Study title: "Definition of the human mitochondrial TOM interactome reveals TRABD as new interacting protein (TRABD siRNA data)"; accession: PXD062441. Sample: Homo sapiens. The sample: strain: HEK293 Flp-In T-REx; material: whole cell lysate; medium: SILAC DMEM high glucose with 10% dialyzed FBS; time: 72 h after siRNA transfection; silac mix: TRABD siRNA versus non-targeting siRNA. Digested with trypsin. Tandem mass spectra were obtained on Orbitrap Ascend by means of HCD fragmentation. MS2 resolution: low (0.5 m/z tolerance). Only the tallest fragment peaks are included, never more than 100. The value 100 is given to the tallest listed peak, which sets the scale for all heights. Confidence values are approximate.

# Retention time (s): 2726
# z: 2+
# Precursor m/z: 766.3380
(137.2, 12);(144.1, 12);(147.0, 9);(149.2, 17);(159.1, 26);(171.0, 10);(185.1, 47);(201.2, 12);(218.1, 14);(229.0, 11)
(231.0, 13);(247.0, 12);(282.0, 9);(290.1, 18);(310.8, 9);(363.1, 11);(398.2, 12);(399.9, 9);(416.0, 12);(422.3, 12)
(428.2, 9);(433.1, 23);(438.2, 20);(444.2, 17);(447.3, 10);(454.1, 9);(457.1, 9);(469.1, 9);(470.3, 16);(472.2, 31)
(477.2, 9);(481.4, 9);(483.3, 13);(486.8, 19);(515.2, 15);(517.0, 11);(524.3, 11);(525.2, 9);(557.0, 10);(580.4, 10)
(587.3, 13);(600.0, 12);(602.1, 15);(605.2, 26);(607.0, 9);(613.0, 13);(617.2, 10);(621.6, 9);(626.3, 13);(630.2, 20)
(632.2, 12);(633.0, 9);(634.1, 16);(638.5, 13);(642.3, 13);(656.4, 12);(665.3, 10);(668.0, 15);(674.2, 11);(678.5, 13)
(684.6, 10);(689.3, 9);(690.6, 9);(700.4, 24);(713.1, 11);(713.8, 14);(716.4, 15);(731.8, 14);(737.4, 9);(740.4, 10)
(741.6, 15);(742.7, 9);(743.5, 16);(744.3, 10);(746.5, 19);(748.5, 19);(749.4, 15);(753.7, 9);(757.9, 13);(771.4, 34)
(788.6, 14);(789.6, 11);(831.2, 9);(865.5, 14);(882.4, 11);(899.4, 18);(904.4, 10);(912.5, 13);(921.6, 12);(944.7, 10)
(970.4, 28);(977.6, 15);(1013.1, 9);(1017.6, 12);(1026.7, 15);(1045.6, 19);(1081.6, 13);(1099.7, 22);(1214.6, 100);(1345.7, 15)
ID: WMDEAQALDTADR[+10.0083] (confident, 99%)
Modifications: a heavy SILAC label on R13; Precursor error: -2.2 ppm; Share of listed intensity explained: 28%; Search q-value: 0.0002; Protein: N-alpha-acetyltransferase 15, NatA auxiliary subunit (NAA15, Q9BXJ9); Species: Homo sapiens; Measured neutral mass: 1530.661 Da; Order taken from the database: T10-D12
Peak labels: [(1214.6, "y11"), (185.1, "y1"), (771.4, "y7"), (472.2, "y4"), (970.4, "y9"), (605.2, "a5"), (700.4, "y6"), (433.1, "b3"), (1099.7, "y10"), (899.4, "y8"), (290.1, "a2"), (1345.7, "y12"), (587.3, "y5"), (882.4, "y8-NH3")]